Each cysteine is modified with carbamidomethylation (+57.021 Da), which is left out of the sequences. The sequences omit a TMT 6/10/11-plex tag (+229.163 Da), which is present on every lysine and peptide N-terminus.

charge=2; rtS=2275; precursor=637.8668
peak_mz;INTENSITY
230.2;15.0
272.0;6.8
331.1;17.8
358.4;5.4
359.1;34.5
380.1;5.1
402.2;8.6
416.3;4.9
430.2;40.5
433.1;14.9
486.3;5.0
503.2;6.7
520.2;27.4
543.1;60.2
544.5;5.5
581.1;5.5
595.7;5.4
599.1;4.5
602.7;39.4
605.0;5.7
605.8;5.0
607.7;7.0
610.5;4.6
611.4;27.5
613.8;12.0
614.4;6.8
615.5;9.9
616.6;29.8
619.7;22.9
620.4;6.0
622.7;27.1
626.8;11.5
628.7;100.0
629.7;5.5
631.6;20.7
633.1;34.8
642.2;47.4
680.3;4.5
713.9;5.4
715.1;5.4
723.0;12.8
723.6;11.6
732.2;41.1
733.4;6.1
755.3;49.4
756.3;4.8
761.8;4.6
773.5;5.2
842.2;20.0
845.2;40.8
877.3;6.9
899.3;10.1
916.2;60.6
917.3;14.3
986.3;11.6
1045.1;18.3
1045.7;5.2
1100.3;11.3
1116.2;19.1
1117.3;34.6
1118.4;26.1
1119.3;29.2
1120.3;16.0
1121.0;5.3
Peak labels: y3-NH3 = 272.0, a1 = 331.1, b1 = 359.1, a2 = 402.2, b2 = 430.2, y5 = 433.1, y6-NH3 = 503.2, y6 = 520.2, b3 = 543.1, a4 = 614.4, precursor-H2O 2+ = 628.7, y7 = 633.1, b4 = 642.2, y8 = 732.2, b5 = 755.3, b5 isotope = 756.3, b6 = 842.2, y9 = 845.2, b7 = 899.3, y10 = 916.2, y10 isotope = 917.3, b8 = 986.3, b10 = 1100.3
Suggested sequence: EALVISGSGGR
Probability: 99%
Alternative assignments: none found
Monoisotopic mass: 1273.7193 Da | Error: -0.2 ppm | Backbone bonds with an ion: 9 of 10 | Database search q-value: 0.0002 | Protein: NCK-interacting protein with SH3 domain (Nckipsd, Q9ESJ4) | Taxon: Mus musculus | Measured neutral mass: 1273.719 Da

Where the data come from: The biological source of the sample is Mus musculus. Peptides were produced with trypsin as the protease. Fragmentation technique: CID. Low-resolution MS/MS; allow 0.5 m/z on fragment masses.